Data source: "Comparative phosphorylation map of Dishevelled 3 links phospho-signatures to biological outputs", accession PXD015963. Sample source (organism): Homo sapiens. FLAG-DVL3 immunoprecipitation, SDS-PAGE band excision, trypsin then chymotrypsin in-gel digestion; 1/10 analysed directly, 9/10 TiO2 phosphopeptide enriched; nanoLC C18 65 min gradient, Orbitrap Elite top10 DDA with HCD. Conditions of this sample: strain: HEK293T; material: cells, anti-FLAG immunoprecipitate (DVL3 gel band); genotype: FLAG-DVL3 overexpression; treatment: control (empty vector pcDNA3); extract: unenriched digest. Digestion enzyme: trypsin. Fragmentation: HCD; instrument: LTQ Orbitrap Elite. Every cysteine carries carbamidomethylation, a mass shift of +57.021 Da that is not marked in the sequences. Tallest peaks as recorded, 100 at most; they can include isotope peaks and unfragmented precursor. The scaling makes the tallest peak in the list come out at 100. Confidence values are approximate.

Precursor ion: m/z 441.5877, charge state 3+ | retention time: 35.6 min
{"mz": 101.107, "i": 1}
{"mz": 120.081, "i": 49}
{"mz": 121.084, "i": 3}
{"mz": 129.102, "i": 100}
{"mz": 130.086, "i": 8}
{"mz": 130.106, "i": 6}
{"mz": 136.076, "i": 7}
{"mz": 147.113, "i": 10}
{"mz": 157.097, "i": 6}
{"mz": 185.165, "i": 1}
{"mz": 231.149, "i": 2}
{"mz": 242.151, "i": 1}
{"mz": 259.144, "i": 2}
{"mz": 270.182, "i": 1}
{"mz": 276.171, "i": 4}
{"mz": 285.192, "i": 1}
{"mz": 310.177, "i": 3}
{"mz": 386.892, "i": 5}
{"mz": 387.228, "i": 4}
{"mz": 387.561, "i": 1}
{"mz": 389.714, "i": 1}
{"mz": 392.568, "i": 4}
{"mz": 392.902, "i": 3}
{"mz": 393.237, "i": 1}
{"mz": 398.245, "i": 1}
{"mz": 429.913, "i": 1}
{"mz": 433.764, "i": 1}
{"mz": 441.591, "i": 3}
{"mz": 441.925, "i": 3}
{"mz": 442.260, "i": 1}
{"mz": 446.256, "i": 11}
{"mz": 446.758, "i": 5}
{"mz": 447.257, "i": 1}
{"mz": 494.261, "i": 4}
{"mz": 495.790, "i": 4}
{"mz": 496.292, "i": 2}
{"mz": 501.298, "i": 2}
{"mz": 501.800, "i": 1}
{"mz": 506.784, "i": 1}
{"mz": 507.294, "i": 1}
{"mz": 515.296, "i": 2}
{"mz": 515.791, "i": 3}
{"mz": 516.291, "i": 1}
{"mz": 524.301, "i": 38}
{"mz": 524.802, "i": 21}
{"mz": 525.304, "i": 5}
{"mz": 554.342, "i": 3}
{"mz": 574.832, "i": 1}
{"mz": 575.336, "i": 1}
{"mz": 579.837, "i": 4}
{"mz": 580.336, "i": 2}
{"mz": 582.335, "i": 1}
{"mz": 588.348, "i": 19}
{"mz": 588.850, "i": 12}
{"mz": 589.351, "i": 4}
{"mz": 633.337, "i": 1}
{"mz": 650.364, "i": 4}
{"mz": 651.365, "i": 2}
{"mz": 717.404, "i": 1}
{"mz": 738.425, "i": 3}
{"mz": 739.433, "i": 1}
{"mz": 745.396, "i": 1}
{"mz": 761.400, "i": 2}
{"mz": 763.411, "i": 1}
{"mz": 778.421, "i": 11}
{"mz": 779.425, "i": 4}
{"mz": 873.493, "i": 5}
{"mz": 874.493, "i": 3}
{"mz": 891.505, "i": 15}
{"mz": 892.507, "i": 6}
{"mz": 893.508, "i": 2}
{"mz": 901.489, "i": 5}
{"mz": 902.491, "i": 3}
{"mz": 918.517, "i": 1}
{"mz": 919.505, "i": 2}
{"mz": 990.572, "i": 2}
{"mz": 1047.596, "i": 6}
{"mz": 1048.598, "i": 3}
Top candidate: FKGVLQRPSYK
Certainty: fairly confident
Cleavages seen: 9 of 10
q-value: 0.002
Source protein: Segment polarity protein dishevelled homolog DVL-3 (DVL3, Q92997)
Observed mass: 1321.741 Da
Specificity: one end was not made by the enzyme
Interpreted peaks:
immonium K	101.107
immonium F	120.081
immonium F+i	121.084
y(1)-H2O	129.102
y(1)-NH3	130.086
y(1)-H2O+i	130.106
immonium Y	136.076
y(1)	147.113
internal GV	157.097
internal LQ	242.151
b(2)-NH3	259.144
internal GVL	270.182
b(2)	276.171
internal KGV	285.192
y(2)	310.177
y(6)(2+)	389.714
y(10)(3+)	392.568
y(10)(3+)+i	392.902
y(10)(3+)+2i	393.237
p(3+)	441.591
p(3+)+i	441.925
p(3+)+2i	442.260
y(7)(2+)	446.256
y(7)(2+)+i	446.758
y(7)(2+)+2i	447.257
y(4)	494.261
y(8)(2+)	495.790
y(8)(2+)+i	496.292
b(9)(2+)	507.294
y(9)-H2O(2+)	515.296
y(9)-NH3(2+)	515.791
y(9)-NH3(2+)+i	516.291
y(9)(2+)	524.301
y(9)(2+)+i	524.802
y(9)(2+)+2i	525.304
y(10)-NH3(2+)	579.837
y(10)-NH3(2+)+i	580.336
y(10)(2+)	588.348
y(10)(2+)+i	588.850
y(10)(2+)+2i	589.351
y(5)-NH3	633.337
y(5)	650.364
y(5)+i	651.365
y(6)-NH3	761.400
y(6)	778.421
y(6)+i	779.425
y(7)-H2O	873.493
y(7)-H2O+i	874.493
y(7)	891.505
y(7)+i	892.507
y(7)+2i	893.508
y(8)	990.572
y(9)	1047.596
y(9)+i	1048.598